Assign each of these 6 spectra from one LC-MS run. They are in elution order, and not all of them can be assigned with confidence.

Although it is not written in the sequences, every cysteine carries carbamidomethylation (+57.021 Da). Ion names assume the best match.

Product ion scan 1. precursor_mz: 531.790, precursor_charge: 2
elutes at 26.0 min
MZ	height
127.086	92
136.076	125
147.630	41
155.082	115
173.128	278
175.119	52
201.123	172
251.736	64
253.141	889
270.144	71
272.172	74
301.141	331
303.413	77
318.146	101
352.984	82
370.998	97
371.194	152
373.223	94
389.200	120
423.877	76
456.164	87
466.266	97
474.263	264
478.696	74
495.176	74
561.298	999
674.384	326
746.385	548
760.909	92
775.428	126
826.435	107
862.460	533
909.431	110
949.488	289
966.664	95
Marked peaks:
| m/z | ion |
|---|---|
| 175.119 | y1 +R |
| 272.172 | y2 +P |
| 373.223 | y3 +T |
| 474.263 | y4 +T |
| 561.298 | y5 +S |
| 674.384 | y6 +I |
| 775.428 | y7 +T |
| 862.460 | y8 +S |
| 949.488 | y9 +S |
| 201.123 | b2 +IS |
| 389.200 | b4 +ST |
| 270.144 | b3-H2O |
| 371.194 | b4-H2O |
| 173.128 | a2 |
Possible sequences:
1) ISSTISTTPR	very likely, 90%
Chemical formula: C44H79N13O17; Protein: CD44 antigen (CD44, P16070)

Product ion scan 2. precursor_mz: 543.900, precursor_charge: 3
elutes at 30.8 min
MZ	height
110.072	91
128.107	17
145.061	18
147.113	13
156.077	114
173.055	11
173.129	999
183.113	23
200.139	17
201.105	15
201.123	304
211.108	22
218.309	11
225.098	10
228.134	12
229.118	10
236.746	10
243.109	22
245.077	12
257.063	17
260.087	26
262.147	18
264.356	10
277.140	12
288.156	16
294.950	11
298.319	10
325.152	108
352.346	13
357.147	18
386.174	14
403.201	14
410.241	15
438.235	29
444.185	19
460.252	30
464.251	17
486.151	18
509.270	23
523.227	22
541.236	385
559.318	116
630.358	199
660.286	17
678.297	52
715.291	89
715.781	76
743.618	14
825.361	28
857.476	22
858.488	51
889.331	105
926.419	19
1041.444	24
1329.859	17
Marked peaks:
| m/z | ion |
|---|---|
| 156.077 | y1 +H |
| 243.109 | y2 +S |
| 444.185 | y5 +SGG |
| 541.236 | y6 +P |
| 678.297 | y7 +H |
| 825.361 | y8 +F |
| 926.419 | y9 +T |
| 1041.444 | y10 +D |
| 715.291 | y14 2+ |
| 201.123 | b2 +SL |
| 288.156 | b3 +S |
| 225.098 | y2-H2O |
| 523.227 | y6-H2O |
| 660.286 | y7-H2O |
| 183.113 | b2-H2O |
| 173.129 | a2 |
| 145.061 | SG internal |
| 173.055 | GD internal |
| 245.077 | DQ(deam) internal |
| 260.087 | SGD internal |
| 110.072 | immonium H |
Possible sequences:
1) SLSGDQ(deam)DTFHPSGGSH	likely, 80%
2) SLSGDQDTFHPSGGSH as its M+1 isotope	long shot, 15%
Protein: CD44 antigen (CD44, P16070)

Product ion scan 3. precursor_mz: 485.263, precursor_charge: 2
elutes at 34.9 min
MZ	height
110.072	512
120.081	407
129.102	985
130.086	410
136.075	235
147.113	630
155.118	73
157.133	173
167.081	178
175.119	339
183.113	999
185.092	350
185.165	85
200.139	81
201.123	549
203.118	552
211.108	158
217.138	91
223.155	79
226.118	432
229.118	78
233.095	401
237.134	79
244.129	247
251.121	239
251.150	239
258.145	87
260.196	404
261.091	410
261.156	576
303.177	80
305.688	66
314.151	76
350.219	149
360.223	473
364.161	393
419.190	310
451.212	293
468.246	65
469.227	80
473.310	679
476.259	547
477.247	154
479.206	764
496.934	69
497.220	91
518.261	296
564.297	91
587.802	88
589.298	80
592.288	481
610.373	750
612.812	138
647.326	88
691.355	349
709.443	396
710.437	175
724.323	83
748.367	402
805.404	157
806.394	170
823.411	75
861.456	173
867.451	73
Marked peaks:
| m/z | ion |
|---|---|
| 147.113 | y1 +K |
| 261.156 | y2 +N |
| 360.223 | y3 +V |
| 473.310 | y4 +L |
| 610.373 | y5 +H |
| 305.688 | y5 2+ |
| 709.443 | y6 +V |
| 261.091 | b2 +EM |
| 497.220 | b4 +VH |
| 823.411 | b7 +LVN |
| 129.102 | y1-H2O |
| 130.086 | y1-NH3 |
| 244.129 | y2-NH3 |
| 479.206 | b4-H2O |
| 592.288 | b5-H2O |
| 691.355 | b6-H2O |
| 805.404 | b7-H2O |
| 806.394 | b7-NH3 |
| 233.095 | a2 |
| 469.227 | a4 |
| 476.259 | parent-H2O 2+ |
| 223.155 | HL-CO internal |
| 237.134 | VH internal |
| 251.150 | HL internal |
| 350.219 | VHL internal |
| 110.072 | immonium H |
Possible sequences:
1) EMVHLVNK	near certain, 99%
Chemical formula: C42H72N12O12S; Protein: CD44 antigen (CD44, P16070)

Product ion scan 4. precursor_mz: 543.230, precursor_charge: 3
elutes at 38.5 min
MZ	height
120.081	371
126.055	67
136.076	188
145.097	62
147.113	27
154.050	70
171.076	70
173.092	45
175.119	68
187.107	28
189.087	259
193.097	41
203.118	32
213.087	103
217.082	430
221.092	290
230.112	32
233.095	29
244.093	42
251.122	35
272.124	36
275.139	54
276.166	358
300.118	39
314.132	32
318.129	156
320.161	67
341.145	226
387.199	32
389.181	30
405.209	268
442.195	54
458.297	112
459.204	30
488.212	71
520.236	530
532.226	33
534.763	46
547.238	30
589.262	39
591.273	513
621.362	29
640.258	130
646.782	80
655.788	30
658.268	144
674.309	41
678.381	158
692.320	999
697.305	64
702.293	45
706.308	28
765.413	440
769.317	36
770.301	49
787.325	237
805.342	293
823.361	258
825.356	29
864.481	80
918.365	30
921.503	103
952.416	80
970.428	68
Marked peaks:
| m/z | ion |
|---|---|
| 175.119 | y1 +R |
| 276.166 | y2 +T |
| 405.209 | y3 +E |
| 520.236 | y4 +D |
| 591.273 | y5 +A |
| 692.320 | y6 +T |
| 823.361 | y7 +M |
| 970.428 | y8 +F |
| 655.788 | y11 2+ +PDQ |
| 706.308 | y12 2+ +T |
| 217.082 | b2 +SE |
| 318.129 | b3 +T |
| 658.268 | b6 +PDQ |
| 805.342 | b7 +F |
| 387.199 | y3-H2O |
| 674.309 | y6-H2O |
| 952.416 | y8-H2O |
| 646.782 | y11-H2O 2+ |
| 697.305 | y12-H2O 2+ |
| 300.118 | b3-H2O |
| 640.258 | b6-H2O |
| 787.325 | b7-H2O |
| 918.365 | b8-H2O |
| 189.087 | a2 |
| 145.097 | TA-CO internal |
| 173.092 | TA internal |
| 213.087 | PD internal |
| 233.095 | MT internal |
| 244.093 | DQ internal |
| 314.132 | TPD internal |
| 341.145 | PDQ internal |
| 442.195 | TPDQ internal |
| 488.212 | PDQF internal |
| 120.081 | immonium F |
Possible sequences:
1) SETPDQFMTADETR	very likely, 90%
Chemical formula: C66H102N18O28S; Protein: CD44 antigen (CD44, P16070)

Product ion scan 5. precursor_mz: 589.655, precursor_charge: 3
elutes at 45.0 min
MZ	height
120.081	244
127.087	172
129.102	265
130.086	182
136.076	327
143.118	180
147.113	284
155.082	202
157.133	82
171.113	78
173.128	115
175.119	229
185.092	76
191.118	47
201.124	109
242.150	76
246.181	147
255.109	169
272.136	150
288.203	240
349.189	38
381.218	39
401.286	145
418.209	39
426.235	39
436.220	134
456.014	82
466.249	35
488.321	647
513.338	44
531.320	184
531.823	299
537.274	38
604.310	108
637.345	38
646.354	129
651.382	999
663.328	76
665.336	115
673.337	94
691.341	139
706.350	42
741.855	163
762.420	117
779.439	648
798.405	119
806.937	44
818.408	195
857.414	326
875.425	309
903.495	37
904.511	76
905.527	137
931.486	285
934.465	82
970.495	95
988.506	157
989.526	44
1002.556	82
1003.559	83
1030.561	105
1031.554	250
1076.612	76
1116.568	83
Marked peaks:
| m/z | ion |
|---|---|
| 175.119 | y1 +R |
| 288.203 | y2 +L |
| 401.286 | y3 +I |
| 488.321 | y4 +S |
| 651.382 | y5 +Y |
| 779.439 | y6 +Q |
| 1076.612 | y9 +PSI |
| 806.937 | y15 2+ |
| 155.082 | b2 +GP |
| 349.189 | b4 +PP |
| 436.220 | b5 +S |
| 604.310 | b7 +PA |
| 691.341 | b8 +S |
| 875.425 | b10 +PS |
| 988.506 | b11 +I |
| 1116.568 | b12 +Q |
| 762.420 | y6-NH3 |
| 381.218 | y6-H2O 2+ |
| 418.209 | b5-H2O |
| 673.337 | b8-H2O |
| 857.414 | b10-H2O |
| 970.495 | b11-H2O |
| 127.087 | a2 |
| 173.128 | SI-CO internal |
| 185.092 | PS internal |
| 201.124 | SI internal |
| 242.150 | IQ internal |
| 426.235 | PSIQ internal |
| 136.076 | immonium Y |
Possible sequences:
1) GPPPSPASPSIQYSILR	near certain, 99%
Chemical formula: C80H127N21O24; Protein: Reticulon-1 (RTN1, Q16799)

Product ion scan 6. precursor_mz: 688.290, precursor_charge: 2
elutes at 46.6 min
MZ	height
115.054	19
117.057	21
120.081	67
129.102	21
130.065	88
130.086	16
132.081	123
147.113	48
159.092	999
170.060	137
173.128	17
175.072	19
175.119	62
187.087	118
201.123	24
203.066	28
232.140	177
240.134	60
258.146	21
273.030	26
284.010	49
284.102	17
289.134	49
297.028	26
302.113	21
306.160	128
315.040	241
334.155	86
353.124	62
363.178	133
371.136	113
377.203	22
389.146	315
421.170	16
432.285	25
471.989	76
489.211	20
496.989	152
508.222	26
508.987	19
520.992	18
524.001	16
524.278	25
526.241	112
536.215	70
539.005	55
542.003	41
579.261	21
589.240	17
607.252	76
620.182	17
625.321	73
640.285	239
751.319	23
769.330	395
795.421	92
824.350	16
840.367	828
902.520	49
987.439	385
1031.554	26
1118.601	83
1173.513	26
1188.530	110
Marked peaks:
| m/z | ion |
|---|---|
| 175.119 | y1 +R |
| 232.140 | y2 +G |
| 363.178 | y3 +M |
| 526.241 | y4 +Y |
| 640.285 | y5 +N |
| 769.330 | y6 +E |
| 840.367 | y7 +A |
| 987.439 | y8 +F |
| 1173.513 | y9 +W |
| 203.066 | b2 +SD |
| 389.146 | b3 +W |
| 536.215 | b4 +F |
| 607.252 | b5 +A |
| 751.319 | y6-H2O |
| 371.136 | b3-H2O |
| 589.240 | b5-H2O |
| 175.072 | a2 |
| 508.222 | a4 |
| 302.113 | DW internal |
| 306.160 | WF-CO internal |
| 334.155 | WF internal |
| 120.081 | immonium F |
| 159.092 | immonium W |
Possible sequences:
1) SDWFAENYMGR	near certain, 99%
Chemical formula: C61H82N16O19S; Protein: Trifunctional enzyme subunit beta, mitochondrial (HADHB, P55084)
Probably mixed in: GSISEDELITAIK (2+), giving y1 147.113, b3 258.146, y4 432.285, y8 902.520, y10 1118.601

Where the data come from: organism=Homo sapiens. The fragmentation method was HCD.